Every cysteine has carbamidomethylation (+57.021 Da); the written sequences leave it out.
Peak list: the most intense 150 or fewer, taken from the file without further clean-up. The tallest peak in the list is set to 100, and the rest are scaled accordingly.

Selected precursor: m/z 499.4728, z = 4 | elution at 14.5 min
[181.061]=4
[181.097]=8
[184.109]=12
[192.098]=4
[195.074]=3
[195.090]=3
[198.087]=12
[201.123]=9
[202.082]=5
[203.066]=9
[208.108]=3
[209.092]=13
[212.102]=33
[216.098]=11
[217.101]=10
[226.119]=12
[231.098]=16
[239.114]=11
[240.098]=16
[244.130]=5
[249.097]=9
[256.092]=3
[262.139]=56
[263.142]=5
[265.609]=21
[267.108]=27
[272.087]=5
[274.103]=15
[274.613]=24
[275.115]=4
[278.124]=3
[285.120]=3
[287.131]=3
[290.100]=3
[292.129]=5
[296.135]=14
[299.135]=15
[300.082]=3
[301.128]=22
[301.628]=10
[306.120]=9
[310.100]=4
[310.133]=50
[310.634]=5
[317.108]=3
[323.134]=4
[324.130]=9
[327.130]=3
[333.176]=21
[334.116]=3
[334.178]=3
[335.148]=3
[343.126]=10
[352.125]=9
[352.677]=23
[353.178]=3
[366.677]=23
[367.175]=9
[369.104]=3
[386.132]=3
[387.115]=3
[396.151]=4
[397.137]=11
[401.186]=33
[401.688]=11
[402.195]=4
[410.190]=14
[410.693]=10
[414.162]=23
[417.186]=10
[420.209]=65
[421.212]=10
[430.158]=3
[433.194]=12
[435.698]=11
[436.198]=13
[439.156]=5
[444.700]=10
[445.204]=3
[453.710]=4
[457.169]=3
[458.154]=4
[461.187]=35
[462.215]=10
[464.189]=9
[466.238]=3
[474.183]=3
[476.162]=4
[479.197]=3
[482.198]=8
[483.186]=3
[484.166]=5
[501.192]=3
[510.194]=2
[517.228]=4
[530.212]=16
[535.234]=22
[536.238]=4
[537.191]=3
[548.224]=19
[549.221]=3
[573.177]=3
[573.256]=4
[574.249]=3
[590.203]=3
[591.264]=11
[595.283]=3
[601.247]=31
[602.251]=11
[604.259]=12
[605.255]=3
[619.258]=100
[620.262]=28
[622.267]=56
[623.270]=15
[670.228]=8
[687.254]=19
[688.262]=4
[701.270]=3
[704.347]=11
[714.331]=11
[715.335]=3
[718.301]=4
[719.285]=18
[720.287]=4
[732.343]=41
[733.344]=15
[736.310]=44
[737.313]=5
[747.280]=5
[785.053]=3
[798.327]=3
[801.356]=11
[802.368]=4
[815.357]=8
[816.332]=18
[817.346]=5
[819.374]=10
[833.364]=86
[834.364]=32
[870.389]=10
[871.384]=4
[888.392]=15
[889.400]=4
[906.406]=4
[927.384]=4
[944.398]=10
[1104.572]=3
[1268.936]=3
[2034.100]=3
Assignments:
* 262.14 = y2
* 333.18 = y3
* 420.21 = y4
* 535.23 = y5
* 622.27 = y6
* 736.31 = y7
* 833.36 = y8
* 417.19 = y8²⁺
* 267.11 = b2
* 324.13 = b3
* 461.19 = b4
* 231.10 = b4²⁺
* 548.22 = b5
* 274.61 = b5²⁺
* 619.26 = b6
* 310.13 = b6²⁺
* 732.34 = b7
* 366.68 = b7²⁺
* 819.37 = b8
* 410.19 = b8²⁺
* 906.41 = b9
* 453.71 = b9²⁺
* 244.13 = y2-H2O
* 402.20 = y4-H2O
* 517.23 = y5-H2O
* 604.26 = y6-H2O
* 718.30 = y7-H2O
* 719.29 = y7-NH3
* 815.36 = y8-H2O
* 816.33 = y8-NH3
* 944.40 = y9-NH3
* 249.10 = b2-H2O
* 306.12 = b3-H2O
* 530.21 = b5-H2O
* 265.61 = b5-H2O²⁺
* 601.25 = b6-H2O
* 301.13 = b6-H2O²⁺
* 714.33 = b7-H2O
* 801.36 = b8-H2O
* 401.19 = b8-H2O²⁺
* 888.39 = b9-H2O
* 444.70 = b9-H2O²⁺
* 573.26 = b11-NH3²⁺
* 239.11 = a2
* 296.14 = a3
* 433.19 = a4
* 591.26 = a6
* 704.35 = a7
* 184.11 = internal PN-CO
* 198.09 = internal SQ-H2O
* 201.12 = internal IS
* 202.08 = internal NS
* 203.07 = internal SD
* 212.10 = internal PN
* 216.10 = internal SQ
* 226.12 = internal QP
* 256.09 = internal DSA-H2O
* 272.09 = internal SDS-H2O
* 274.10 = internal DSA
* 290.10 = internal SDS
* 299.14 = internal PNS
* 317.11 = internal NSD
* 414.16 = internal PNSD
* 501.19 = internal PNSDS
* 263.14 = y2 13C
* 275.12 = b5²⁺ 13C
* 301.63 = b6-H2O²⁺ 13C
* 310.63 = b6²⁺ 13C
* 334.18 = y3 13C
* 367.18 = b7²⁺ 13C
* 401.69 = b8-H2O²⁺ 13C
* 410.69 = b8²⁺ 13C
* 421.21 = y4 13C
* 445.20 = b9-H2O²⁺ 13C
* 536.24 = y5 13C
* 602.25 = b6-H2O 13C
* 620.26 = b6 13C
* 623.27 = y6 13C
* 715.34 = b7-H2O 13C
* 720.29 = y7-NH3 13C
* 733.34 = b7 13C
* 737.31 = y7 13C
* 834.36 = y8 13C
* 889.40 = b9-H2O 13C
Suggested sequence: HEGHSAISSQQPNSDSADK
Assignment confidence: 90%
Modified residues: none | Formula: C79H123N27O34 | Cleavages seen: 15 of 18 | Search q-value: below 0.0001 | Protein: Soluble NSF attachment protein, SNAP family protein (LMXM_02_0310, E9AJJ4) | Organism: Leishmania mexicana | Order not shown by the fragments: H1-E2, D18-K19

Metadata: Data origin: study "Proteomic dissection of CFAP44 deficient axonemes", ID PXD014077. The sample comes from Leishmania mexicana MHOM/GT/2001/U1103. The sample: strain: MHOM/GT/2001/U1103 Cas9 T7; material: flagellar skeletons (axonemes) of promastigotes; genotype: parental (Cas9 T7); extract: detergent- and salt-insoluble flagellar skeleton fraction. Protein cleavage by trypsin. Data were collected with HCD fragmentation on Q Exactive.